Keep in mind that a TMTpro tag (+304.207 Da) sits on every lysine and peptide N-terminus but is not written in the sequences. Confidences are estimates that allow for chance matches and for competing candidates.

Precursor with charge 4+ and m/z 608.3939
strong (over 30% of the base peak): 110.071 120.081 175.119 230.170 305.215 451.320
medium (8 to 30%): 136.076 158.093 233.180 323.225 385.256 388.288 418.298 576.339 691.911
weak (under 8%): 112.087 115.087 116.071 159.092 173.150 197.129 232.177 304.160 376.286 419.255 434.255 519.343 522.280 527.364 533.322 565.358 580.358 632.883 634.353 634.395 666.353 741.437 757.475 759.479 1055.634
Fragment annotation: 305.215 = tag ion; 451.320 = y1; 576.339 = b5++; 632.883 = b6++; 527.364 = y4++
Ranking:
* GKPMELIIGKK | probable, 90%
PTMs: only the fixed ones; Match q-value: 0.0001; Protein match: AH receptor-interacting protein (AIP, O00170); Location: 57-67; Measured neutral mass: 2429.546 Da; Residues whose order the peaks leave open: G1-E5, I8-K10

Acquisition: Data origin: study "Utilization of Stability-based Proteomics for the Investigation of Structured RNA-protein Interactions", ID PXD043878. Source organism: Homo sapiens. Experimental condition: strain: LNCaP; material: nuclear lysate. Digestion protease: trypsin. Instrument and fragmentation method: Orbitrap Exploris 480, HCD.